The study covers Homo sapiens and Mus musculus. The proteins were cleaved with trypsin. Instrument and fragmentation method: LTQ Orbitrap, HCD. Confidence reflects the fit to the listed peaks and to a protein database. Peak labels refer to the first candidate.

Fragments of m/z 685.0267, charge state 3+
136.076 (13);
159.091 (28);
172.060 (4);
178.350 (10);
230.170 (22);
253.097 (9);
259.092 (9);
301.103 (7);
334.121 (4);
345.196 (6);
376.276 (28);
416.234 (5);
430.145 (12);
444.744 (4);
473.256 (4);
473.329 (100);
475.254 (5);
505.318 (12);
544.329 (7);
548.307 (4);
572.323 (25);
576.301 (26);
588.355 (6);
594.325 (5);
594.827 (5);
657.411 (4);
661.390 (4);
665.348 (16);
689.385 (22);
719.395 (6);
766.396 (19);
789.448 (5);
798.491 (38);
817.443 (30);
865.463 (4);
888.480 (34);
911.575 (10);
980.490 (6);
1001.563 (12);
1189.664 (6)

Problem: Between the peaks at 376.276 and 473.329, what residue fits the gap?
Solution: A difference of 97.053 is observed; it matches proline (P), residue mass 97.053.

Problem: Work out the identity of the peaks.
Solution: 159.091 Imm-W | 230.170 tag ion | 334.121 internal-WM[Oxidation] | 376.276 y_1 | 473.329 y_2 | 475.254 b_2 | 548.307 a_3 | 576.301 b_3 | 588.355 y_3 | 661.390 a_4 | 689.385 b_4 | 719.395 y_4 | 789.448 a_5 | 817.443 b_5 | 888.480 b_6 | 1001.563 b_7

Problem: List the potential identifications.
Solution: [TMT6plex]-MNTLQAIWM[Oxidation]MDPK[TMT6plex] (very likely, 95%)
Looks chimeric with: [TMT6plex]-ADGVLLLYDVTC[Carbamidomethyl]EK[TMT6plex] (3+, m/z 685.38): 416.234 b_2 | 473.256 b_3 | 505.318 y_2 | 572.323 b_4 | 665.348 y_3 | 766.396 y_4 | 798.491 b_6 | 865.463 y_5 | 911.575 b_7 | 980.490 y_6 | 1189.664 b_9